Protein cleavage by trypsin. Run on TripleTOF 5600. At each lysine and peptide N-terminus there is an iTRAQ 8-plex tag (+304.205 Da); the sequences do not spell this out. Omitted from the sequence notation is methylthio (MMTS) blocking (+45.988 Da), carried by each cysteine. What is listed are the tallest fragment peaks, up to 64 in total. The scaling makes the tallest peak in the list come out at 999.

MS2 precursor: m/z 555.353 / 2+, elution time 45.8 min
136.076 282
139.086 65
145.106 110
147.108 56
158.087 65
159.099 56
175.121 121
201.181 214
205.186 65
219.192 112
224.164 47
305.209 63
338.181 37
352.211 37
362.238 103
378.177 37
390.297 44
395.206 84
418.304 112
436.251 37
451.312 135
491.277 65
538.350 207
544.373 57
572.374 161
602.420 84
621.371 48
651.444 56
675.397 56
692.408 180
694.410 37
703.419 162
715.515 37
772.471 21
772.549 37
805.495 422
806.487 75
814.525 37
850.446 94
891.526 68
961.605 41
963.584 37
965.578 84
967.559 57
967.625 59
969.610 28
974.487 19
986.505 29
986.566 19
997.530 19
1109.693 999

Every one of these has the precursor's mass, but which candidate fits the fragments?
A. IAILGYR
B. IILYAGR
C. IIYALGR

Select A (IAILGYR). Matching b and y ions: 8 for A, 3 for B and 3 for C.

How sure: 0.98
Marked peaks:
136.08 immonium Y
692.41 y6
175.12 y1
418.30 b1
602.42 b3
395.21 y3
621.37 y5
390.30 a1
338.18 y2
378.18 y3-NH3
715.52 b4